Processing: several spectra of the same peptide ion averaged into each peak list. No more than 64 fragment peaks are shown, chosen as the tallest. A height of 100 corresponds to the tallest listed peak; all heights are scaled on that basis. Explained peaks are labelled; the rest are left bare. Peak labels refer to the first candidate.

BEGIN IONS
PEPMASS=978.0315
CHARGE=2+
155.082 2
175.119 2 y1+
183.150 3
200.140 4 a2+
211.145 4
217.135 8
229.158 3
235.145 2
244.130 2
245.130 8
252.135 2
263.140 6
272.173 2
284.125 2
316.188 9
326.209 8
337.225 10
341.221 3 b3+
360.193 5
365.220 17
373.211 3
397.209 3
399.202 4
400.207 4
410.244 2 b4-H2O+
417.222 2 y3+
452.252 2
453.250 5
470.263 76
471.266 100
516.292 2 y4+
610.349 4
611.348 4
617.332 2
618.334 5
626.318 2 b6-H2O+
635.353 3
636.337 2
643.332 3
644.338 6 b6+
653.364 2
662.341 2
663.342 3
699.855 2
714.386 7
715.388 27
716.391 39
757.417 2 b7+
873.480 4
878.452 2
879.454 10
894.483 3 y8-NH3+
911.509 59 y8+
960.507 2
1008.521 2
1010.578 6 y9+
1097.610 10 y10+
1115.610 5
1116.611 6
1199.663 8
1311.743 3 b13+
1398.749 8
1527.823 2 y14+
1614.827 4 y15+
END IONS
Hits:
1. INLSESLTSVPGLQVQNR (99%)
Molecular formula: C83H143N25O29; Calculated monoisotopic mass: 1954.0484 Da; Matched intensity: 20%; Cleavages seen: 11 of 17

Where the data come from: Sampled organism(s): Escherichia coli. Fragmentation method: HCD.